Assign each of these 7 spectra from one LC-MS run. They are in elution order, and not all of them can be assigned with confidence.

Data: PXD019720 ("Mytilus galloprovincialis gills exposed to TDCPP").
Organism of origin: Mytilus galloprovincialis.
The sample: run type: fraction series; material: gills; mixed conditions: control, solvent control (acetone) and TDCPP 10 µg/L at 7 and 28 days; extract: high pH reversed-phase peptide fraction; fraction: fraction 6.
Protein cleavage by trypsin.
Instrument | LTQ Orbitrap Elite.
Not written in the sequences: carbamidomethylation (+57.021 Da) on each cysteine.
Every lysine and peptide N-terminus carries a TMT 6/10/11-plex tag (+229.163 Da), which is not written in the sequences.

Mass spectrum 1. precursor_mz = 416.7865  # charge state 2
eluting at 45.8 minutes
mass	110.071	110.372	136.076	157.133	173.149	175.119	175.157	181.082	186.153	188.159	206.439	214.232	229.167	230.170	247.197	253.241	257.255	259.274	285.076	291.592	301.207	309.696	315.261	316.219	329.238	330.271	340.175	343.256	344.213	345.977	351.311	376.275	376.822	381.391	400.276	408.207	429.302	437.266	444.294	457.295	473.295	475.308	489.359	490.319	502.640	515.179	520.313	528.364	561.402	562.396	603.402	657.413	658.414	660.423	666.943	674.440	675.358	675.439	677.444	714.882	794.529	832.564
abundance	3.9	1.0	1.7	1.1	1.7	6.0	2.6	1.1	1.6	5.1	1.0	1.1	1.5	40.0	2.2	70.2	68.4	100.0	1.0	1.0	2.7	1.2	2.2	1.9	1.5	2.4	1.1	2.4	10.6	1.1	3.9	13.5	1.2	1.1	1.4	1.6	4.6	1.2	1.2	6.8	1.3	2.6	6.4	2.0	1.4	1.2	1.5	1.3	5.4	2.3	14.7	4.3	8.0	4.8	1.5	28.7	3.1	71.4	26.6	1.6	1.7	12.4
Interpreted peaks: no ion series assigned
Proposed peptide: no confident match

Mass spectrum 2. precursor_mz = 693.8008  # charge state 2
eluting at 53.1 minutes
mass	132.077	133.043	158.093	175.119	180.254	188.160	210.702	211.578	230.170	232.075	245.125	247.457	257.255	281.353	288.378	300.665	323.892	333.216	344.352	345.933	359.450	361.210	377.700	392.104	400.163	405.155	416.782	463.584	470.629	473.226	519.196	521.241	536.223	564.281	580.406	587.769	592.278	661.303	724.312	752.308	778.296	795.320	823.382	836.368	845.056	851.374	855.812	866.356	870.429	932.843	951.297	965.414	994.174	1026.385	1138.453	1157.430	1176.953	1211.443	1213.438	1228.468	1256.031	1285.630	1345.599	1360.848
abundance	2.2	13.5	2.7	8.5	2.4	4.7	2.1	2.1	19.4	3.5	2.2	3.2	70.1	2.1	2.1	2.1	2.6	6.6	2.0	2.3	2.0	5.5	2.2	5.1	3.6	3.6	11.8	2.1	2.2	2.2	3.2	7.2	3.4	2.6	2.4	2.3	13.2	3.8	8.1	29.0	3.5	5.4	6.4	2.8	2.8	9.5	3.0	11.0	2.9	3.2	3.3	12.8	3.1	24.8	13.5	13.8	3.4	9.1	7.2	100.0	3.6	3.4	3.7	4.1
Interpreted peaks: no ion series assigned
Proposed peptide: not identified

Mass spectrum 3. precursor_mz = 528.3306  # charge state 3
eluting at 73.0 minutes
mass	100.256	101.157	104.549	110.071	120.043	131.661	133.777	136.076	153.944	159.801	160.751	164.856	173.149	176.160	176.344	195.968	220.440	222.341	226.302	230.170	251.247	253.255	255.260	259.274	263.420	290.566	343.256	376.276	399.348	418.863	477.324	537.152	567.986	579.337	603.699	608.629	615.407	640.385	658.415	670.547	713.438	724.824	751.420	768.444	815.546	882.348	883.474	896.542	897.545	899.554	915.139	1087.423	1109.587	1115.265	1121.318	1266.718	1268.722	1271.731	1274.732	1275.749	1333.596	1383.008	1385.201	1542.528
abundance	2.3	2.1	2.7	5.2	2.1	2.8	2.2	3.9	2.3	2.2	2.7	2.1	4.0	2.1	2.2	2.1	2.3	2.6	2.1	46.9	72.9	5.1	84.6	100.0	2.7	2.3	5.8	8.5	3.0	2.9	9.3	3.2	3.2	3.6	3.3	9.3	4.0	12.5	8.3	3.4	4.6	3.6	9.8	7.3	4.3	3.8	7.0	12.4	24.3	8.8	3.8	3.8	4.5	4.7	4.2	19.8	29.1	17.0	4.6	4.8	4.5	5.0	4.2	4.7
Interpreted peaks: y(1) 376.276 | y(2) 477.324 | y(3) 640.385 | y(4) 768.444 | y(5) 883.474 | b(1) 343.256 | b(3) 815.546 | y(4)-17 751.420 | imm(Y) 136.076 | tag ion 230.170
Proposed peptide: LKDQYTK
Confidence: 90%
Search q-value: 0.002 | Residues the ladder does not order: none

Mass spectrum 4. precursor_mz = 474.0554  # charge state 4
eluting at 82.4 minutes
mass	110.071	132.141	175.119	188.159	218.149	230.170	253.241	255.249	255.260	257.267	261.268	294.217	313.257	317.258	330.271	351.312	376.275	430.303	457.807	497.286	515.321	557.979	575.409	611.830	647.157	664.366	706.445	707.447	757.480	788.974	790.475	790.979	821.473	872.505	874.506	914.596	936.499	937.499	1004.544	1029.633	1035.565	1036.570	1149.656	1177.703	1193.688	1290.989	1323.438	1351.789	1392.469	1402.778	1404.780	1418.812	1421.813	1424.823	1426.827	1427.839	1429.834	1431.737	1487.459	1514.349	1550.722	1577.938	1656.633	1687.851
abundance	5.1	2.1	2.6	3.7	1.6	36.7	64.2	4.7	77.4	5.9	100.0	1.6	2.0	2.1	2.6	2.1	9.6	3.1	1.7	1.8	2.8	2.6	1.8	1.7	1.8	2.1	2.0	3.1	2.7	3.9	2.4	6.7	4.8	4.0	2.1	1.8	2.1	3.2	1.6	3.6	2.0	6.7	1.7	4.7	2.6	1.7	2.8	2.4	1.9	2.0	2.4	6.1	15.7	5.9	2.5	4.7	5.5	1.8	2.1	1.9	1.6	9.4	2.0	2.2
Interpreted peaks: y(1) 376.275 | y(6) 1193.688 | b(1)(2+) 294.217 | b(4)(2+) 457.807 | b(5) 1029.633 | b(5)(2+) 515.321 | tag ion 230.170
Proposed peptide: KIVDDMKK
Confidence: 80%

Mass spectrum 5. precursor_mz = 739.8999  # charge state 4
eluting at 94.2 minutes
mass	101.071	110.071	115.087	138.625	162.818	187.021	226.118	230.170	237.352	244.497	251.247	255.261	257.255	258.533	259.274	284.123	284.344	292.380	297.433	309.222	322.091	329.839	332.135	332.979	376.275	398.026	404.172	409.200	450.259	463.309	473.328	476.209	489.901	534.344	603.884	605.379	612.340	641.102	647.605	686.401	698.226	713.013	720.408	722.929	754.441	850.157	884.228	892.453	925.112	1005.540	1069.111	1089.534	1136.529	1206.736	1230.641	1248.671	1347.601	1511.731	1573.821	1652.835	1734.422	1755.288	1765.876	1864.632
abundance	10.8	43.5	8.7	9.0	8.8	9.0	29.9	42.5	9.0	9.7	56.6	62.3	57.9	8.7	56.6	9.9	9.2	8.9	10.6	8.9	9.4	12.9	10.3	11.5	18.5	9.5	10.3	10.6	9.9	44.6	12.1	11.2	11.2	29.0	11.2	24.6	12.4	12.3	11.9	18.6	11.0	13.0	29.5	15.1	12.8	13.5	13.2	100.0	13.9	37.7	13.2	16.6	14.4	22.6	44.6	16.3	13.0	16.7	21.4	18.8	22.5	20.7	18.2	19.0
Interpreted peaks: y(1) 376.275 | y(2) 463.309 | y(3) 534.344 | y(4) 605.379 | y(5) 720.408 | y(7) 892.453 | y(8) 1005.540 | y(10) 1230.641 | imm(Q) 101.071 | imm(H) 110.071 | tag ion 230.170
Proposed peptide: KAQSQMDHGATLPQLGDDAASK
Confidence: 90%
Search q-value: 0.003 | Residues the ladder does not order: K1-L12, P13-Q14, G16-D17

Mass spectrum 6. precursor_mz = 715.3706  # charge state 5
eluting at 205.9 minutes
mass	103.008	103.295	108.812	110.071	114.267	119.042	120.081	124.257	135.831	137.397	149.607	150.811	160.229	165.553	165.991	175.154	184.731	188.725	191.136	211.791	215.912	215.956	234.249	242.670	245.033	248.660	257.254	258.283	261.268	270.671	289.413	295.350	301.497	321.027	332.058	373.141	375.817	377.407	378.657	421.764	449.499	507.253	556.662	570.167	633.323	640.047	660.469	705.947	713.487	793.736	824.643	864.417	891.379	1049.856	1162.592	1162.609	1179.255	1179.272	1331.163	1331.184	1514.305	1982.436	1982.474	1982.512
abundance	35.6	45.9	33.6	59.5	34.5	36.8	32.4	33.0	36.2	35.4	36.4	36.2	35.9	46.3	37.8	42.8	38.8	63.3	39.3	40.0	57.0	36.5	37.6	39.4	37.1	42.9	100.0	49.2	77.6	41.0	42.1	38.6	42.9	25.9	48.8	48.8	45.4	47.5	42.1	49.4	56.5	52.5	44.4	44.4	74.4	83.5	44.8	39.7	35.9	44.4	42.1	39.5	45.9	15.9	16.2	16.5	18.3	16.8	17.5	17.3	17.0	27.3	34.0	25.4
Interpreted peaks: no ion series assigned
Proposed peptide: no confident match

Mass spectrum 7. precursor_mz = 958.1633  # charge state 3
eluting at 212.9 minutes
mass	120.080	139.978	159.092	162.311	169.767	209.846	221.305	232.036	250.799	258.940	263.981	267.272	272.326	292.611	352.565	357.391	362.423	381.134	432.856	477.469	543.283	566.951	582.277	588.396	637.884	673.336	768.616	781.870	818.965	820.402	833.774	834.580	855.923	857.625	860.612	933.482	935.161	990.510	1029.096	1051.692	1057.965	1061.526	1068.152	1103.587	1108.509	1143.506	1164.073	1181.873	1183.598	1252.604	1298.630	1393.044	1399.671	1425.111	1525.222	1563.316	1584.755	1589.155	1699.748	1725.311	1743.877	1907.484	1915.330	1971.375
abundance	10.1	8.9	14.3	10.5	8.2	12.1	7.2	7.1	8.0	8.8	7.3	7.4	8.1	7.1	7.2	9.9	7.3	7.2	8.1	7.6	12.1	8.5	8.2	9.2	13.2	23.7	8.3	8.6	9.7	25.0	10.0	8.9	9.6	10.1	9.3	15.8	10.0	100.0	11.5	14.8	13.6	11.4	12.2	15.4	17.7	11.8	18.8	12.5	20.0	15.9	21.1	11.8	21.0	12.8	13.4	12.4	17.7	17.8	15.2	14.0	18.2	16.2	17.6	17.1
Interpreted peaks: no ion series assigned
Proposed peptide: no peptide assigned